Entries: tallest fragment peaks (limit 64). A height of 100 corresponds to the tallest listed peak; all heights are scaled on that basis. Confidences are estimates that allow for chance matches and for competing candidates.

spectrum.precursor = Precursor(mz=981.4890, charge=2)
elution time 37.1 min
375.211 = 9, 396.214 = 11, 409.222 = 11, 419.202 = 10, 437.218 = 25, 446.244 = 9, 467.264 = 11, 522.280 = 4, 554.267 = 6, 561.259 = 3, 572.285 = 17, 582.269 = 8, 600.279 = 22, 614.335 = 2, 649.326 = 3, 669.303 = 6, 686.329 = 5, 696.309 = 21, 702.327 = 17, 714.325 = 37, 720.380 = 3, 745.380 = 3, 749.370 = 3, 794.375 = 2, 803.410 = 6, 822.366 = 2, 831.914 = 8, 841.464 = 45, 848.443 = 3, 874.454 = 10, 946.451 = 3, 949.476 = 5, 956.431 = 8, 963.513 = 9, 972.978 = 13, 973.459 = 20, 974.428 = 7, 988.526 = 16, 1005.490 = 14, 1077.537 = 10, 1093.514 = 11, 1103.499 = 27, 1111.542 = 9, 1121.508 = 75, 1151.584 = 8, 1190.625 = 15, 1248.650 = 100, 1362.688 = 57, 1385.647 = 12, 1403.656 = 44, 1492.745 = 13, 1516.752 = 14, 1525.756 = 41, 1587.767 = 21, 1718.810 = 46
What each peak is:
- 375.211: y3
- 446.244: y4
- 841.464: y9
- 988.526: y10
- 1151.584: y11
- 1248.650: y12
- 1362.688: y13
- 1525.756: y14
- 831.914: y15^2
- 437.218: b4
- 600.279: b5
- 714.325: b6
- 974.428: b8
- 1121.508: b9
- 561.259: b9^2
- 1403.656: b13
- 702.327: b13^2
- 1587.767: b15
- 794.375: b15^2
- 1718.810: b16
- 419.202: b4-H2O
- 582.269: b5-H2O
- 696.309: b6-H2O
- 956.431: b8-H2O
- 1103.499: b9-H2O
- 1385.647: b13-H2O
- 409.222: a4
- 572.285: a5
- 686.329: a6
- 946.451: a8
- 1093.514: a9
- 972.978: precursor-NH3^2
- 467.264: int(PGGAIA)
Matches:
1) EGLHYNPYFPGGAIAMPK (99%)
Molecular formula: C92H132N22O24S
Error: +6.6 ppm
Share of listed intensity explained: 81%
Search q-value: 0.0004

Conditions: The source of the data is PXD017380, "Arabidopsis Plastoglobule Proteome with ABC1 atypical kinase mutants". Species of origin: Arabidopsis thaliana. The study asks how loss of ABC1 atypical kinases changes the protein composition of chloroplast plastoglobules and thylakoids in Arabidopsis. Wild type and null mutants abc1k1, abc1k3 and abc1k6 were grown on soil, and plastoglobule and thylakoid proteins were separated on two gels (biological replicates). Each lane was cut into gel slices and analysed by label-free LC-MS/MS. Sample details: strain: Col-0; time: 2.5 weeks growth; medium: soil, 16 hour photoperiod. Cleaved with trypsin. Analysis was carried out on Q Exactive.